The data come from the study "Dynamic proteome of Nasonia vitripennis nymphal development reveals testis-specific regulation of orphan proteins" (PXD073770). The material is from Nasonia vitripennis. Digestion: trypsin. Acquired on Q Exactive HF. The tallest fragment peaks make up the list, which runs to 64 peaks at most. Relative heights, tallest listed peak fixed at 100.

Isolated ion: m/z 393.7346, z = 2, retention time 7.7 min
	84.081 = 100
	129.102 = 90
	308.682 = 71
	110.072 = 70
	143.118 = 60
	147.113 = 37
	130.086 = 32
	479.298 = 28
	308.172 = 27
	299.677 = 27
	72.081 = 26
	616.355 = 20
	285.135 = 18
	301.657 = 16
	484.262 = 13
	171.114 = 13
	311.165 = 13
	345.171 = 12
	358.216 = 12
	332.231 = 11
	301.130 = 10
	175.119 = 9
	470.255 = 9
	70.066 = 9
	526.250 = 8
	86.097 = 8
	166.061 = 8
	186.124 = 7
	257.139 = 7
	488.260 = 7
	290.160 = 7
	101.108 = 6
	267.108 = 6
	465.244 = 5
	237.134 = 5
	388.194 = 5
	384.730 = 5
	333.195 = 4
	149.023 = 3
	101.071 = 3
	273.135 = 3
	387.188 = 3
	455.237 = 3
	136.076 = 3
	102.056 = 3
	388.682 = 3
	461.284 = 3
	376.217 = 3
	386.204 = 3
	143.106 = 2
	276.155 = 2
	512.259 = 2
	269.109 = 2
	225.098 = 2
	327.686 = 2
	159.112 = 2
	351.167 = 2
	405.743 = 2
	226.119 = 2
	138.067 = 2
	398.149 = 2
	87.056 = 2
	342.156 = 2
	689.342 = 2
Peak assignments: 147.11 y1, 332.23 y3, 479.30 y4, 616.36 y5, 308.68 y5^2, 358.22 y6^2, 171.11 b2, 308.17 b3, 455.24 b4, 512.26 b5, 129.10 y1-H2O, 130.09 y1-NH3, 461.28 y4-H2O, 290.16 b3-H2O, 143.12 a2, 384.73 parent-H2O^2, 186.12 internal-GK, 237.13 internal-VH, 257.14 internal-HF-CO, 285.14 internal-HF, 333.20 internal-FGK, 342.16 internal-HFG, 470.26 internal-HFGK, 72.08 V immonium, 84.08 K-NH3 immonium, 101.11 K immonium, 110.07 H immonium
Best match: AVHFGKK
Posterior probability: 99%
Next best: none
Modified residues: none
Molecular formula: C37H59N11O8
Calculated mass: 785.4548 Da
Precursor error: -0.2 ppm
Share of listed intensity explained: 76%
Bonds covered: 6 of 6
From protein: Transaldolase (100115508, A0A7M7H4K4)
Position in protein: 65-71
Order taken from the database: none